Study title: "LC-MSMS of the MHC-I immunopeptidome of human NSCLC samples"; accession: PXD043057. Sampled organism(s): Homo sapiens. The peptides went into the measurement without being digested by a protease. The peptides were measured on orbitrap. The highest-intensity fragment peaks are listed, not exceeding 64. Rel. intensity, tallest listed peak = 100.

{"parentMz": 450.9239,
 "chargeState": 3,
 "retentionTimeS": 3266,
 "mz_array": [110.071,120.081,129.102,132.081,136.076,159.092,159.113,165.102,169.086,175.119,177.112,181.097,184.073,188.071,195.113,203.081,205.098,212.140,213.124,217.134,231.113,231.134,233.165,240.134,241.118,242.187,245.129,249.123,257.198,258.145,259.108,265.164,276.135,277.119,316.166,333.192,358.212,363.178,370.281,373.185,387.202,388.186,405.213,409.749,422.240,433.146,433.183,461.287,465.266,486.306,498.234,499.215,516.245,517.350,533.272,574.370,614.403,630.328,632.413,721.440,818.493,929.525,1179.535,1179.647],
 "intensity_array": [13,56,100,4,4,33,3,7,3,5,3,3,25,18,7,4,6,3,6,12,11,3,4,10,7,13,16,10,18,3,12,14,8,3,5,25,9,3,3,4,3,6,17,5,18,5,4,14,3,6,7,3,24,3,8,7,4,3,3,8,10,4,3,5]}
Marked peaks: y1 +W (205.10), y2 +K (333.19), y3 +K (461.29), y4 +L (574.37), y5 +F (721.44), y6 +P (818.49), y6 2+ (409.75), b2 +KE (258.15), b3 +F (405.21), b4 +Q (533.27), b5 +P (630.33), y2-NH3 (316.17), y7-NH3 (929.53), y7-NH3 2+ (465.27), b2-H2O (240.13), b2-NH3 (241.12), b3-H2O (387.20), b3-NH3 (388.19), b4-NH3 (516.25), int PFL (358.21), int LKK (370.28), int FQP (373.19), int PFLK (486.31), int FLKK (517.35), int PFLKK (614.40), immonium F (120.08), immonium W (159.09)
Top candidate: KEFQPFLKKW
Reliability: almost certain
Modifications: none
Bonds covered: 8 of 9
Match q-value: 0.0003
Measured neutral mass: 1349.750 Da
Order not fixed by the main ion series: K1-E2